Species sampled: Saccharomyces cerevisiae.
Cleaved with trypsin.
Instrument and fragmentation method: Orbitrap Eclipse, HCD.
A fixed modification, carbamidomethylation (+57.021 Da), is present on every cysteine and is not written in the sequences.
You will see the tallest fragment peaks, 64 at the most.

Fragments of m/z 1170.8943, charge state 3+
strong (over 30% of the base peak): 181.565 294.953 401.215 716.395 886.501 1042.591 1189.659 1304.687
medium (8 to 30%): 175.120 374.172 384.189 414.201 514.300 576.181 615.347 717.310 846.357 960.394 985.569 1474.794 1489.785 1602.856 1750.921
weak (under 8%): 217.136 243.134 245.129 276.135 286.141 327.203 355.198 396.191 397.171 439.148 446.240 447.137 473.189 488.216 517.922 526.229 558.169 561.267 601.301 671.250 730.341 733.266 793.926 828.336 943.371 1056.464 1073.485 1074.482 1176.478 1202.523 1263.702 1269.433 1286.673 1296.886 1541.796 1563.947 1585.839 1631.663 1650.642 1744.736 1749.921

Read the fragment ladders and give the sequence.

The precursor sits at m/z 1170.8943 with charge 3+, so the neutral mass is 3509.661 Da.

Beginning at water plus a proton (19.018), read the y ions from the C-terminus:
y1 175.120: +156.102 = R
y3 401.215: +226.095 = possibly E + P (order not shown)
y4 514.300: +113.085 = L/I
y5 615.347: +101.047 = T
y6 716.395: +101.048 = T
y ion 886.501: +170.106 = possibly A + V, or G + L/I (order not shown)
y ion 985.569: +99.068 = V
y ion 1042.591: +57.022 = G
y ion 1189.659: +147.068 = F
y ion 1304.687: +115.028 = D
y ion 1474.794: +170.107 = possibly A + V, or G + L/I (order not shown)
y ion 1602.856: +128.062 = Q
y ion 1749.921: +147.065 = F
The last y ion falls 1760.75 short of MH+, which corresponds to unidentified residues

Start at 1.007 (a proton) and follow the b series from the N-terminus:
b2 243.134: +242.127 = possibly E + L/I, or K + N (order not shown)
b4 473.189: +230.055 = maybe D + D
b6 717.310: +244.121 = possibly F + P, or L/I + M (order not shown)
b7 846.357: +129.047 = E
b8 960.394: +114.037 = N
b9 1073.485: +113.091 = L/I
b10 1202.523: +129.038 = E

Across the two ladders, b 1202.523 to the complement of y 1749.921: 559.23 = unidentified residues

These steps get as far as [gap 242.127][gap 230.055][gap 244.121]ENLE[gap 559.23]FQ[gap 170.107]DFGV[gap 170.106]TTL[gap 226.095]R, leaving the gaps open. L = Leu or Ile.

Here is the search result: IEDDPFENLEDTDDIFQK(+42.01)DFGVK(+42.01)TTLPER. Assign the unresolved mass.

Gap 242.127 -> IE (242.127)
Gap 230.055 -> DD (230.054)
Gap 244.121 -> PF (244.121)
Gap 559.23 -> DTDDI (559.213)
Gap 170.107 -> K(+42.01) (170.106)
Gap 170.106 -> K(+42.01) (170.106)
Gap 226.095 -> PE (226.095)
The whole peptide comes to 3509.636 Da, against 3509.661 measured.

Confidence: high
Ion assignments: 401.215 [y3], 1042.591 [y9], 886.501 [y7], 1304.687 [y11], 716.395 [y6], 1189.659 [y10], 175.120 [y1], 1474.794 [y12], 514.300 [y4], 1602.856 [y13], 615.347 [y5], 985.569 [y8], 384.189 [y3-17], 960.394 [b8], 846.357 [b7], 374.172 [internal PFE], 1750.921 [y14 13C], 717.310 [b6], 414.201 [internal QK(+42.01)D], 286.141 [internal K(+42.01)D], 473.189 [b4], 561.267 [internal FQK(+42.01)D], 488.216 [internal PFEN], 447.137 [internal DTDD], 327.203 [internal GVK(+42.01)], 1074.482 [b9 13C], 243.134 [b2], 1585.839 [y13-17], 943.371 [b8-17], 276.135 [internal FQ], 1202.523 [b10], 1073.485 [b9], 1749.921 [y14], 1286.673 [y11-18], 1056.464 [b9-17], 730.341 [internal PFENLE], 217.136 [internal PF-28], 446.240 [internal FQK(+42.01)], 245.129 [internal PF], 601.301 [internal PFENL], 828.336 [b7-18]